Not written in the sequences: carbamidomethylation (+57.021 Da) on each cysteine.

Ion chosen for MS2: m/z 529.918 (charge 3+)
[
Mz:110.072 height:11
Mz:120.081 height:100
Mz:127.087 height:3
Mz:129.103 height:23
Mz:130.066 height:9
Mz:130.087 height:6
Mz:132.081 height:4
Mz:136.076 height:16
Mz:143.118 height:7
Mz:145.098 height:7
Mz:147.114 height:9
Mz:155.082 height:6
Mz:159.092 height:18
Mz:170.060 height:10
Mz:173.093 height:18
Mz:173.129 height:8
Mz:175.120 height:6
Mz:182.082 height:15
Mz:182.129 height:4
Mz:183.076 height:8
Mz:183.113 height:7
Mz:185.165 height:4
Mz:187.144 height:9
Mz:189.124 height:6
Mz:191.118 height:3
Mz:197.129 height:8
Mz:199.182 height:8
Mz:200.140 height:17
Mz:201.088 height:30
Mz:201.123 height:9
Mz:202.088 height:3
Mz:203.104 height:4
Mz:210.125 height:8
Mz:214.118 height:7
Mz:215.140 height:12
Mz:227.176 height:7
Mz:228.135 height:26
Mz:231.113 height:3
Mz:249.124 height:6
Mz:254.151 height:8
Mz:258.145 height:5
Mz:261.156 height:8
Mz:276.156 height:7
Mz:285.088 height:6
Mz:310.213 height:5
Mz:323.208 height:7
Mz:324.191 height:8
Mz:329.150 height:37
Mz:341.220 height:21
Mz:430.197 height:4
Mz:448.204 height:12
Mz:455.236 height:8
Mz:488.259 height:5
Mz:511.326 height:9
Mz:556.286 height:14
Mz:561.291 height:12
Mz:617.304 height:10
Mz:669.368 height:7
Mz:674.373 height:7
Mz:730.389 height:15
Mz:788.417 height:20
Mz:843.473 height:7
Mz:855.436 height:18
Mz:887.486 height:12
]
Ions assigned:
- 147.114: y1+
- 261.156: y2+
- 455.236: y4+
- 556.286: y5+
- 669.368: y6+
- 855.436: y8+
- 129.103: y1-H2O+
- 130.087: y1-NH3+
- 110.072: imm. H
- 159.092: imm. W
Putative peptide: WDTGSSVGEITGHNK
Certainty: strong
Not ruled out: -
Molecular formula: C67H102N20O25
Theoretical neutral mass: 1586.7325 Da
Backbone bonds with an ion: 6 of 14
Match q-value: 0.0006
From protein: WD repeat-containing protein 1 (Wdr1, O88342)
Position in protein: 133-147
Protein's organism: Mus musculus
Peptide ends: one end was not made by the enzyme
Order not fixed by the main ion series: W1-V7, G8-E9, G12-H13

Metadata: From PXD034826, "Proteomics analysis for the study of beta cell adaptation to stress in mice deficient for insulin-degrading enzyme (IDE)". Sample: Mus musculus. Sample conditions: strain: NOD; material: pancreatic islets. Digestion protease: trypsin. The instrument in this experiment was timsTOF. The software merged each recognised isotope cluster into one peak at charge 1.